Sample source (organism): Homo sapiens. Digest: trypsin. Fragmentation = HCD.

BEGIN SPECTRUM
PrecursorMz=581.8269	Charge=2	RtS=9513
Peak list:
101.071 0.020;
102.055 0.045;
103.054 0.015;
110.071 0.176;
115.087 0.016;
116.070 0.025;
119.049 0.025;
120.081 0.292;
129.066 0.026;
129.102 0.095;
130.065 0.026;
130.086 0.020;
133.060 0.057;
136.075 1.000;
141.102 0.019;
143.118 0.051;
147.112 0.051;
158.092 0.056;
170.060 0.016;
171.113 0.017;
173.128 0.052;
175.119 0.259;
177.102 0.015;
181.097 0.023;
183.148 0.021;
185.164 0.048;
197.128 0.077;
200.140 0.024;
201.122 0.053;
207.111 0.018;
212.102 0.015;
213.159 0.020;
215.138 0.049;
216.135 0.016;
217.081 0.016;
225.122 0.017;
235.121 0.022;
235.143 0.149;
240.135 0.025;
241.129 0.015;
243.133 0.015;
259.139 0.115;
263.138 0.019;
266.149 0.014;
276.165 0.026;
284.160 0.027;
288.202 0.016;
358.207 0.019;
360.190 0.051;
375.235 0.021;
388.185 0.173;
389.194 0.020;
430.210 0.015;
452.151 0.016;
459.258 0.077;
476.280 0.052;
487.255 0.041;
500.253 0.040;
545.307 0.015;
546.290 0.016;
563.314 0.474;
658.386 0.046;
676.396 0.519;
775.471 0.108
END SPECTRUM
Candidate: [-17.0265]-QIYVISTVTR (99%)
Elemental formula: C53H87N13O16
Monoisotopic mass: 1161.6394 Da
Error: -0.1 ppm
Matched intensity: 72%
Protein match: Superkiller complex protein 2 (SKIC2, Q15477)
Position in protein: 474-483
Stretches of unproven order: Q1-I2
Marked peaks: 175.12 is y1, 276.17 is y2, 375.24 is y3, 476.28 is y4, 563.31 is y5, 676.40 is y6, 775.47 is y7, 225.12 is b2, 388.19 is b3, 487.26 is b4, 158.09 is y1-NH3, 259.14 is y2-NH3, 358.21 is y3-NH3, 459.26 is y4-NH3, 545.31 is y5-H2O, 546.29 is y5-NH3, 658.39 is y6-H2O, 207.11 is b2-H2O, 197.13 is a2, 360.19 is a3, 173.13 is int. IS-CO, 185.16 is int. VI-CO, 201.12 is int. IS, 213.16 is int. VI, 235.14 is int. YV-CO, 263.14 is int. YV, 101.07 is imm(Q), 136.08 is imm(Y)